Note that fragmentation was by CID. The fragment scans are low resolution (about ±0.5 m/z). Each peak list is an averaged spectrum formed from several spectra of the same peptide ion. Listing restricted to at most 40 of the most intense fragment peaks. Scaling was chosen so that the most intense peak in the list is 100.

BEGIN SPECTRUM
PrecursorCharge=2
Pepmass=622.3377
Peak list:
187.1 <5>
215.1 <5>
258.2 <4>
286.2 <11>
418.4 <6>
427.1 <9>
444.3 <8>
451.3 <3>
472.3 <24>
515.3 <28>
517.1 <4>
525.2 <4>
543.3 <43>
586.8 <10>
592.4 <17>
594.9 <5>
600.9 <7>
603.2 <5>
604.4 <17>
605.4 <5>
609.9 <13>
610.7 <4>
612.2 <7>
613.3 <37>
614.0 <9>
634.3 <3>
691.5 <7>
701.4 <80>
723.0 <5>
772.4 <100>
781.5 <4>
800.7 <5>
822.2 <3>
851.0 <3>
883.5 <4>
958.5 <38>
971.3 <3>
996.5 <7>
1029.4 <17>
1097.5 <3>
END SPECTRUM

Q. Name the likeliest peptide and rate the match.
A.
- DVAWAPSVGLTK, probability 0.99

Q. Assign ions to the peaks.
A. a2 (187.1) | b2 (215.1) | a3 (258.2) | b3 (286.2) | y4 (418.4) | a4 (444.3) | b4 (472.3) | a5 or y10++ (515.3) | b5-H2O (525.2) | b5 (543.3) | y6 (604.4) | y6 M+1 (605.4) | parent-H2O++ (613.3) | y7 (701.4) | y8 (772.4) | b9 (883.5) | y9 (958.5) | b10 (996.5) | y10 (1029.4) | b11 (1097.5)

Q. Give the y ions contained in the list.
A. y4, y6, y7, y8, y9 and y10.

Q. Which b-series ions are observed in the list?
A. b2, b3, b4, b5, b9, b10 and b11.

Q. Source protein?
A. Protein transport protein sec13 (sec13, O94319), residues 210 to 221.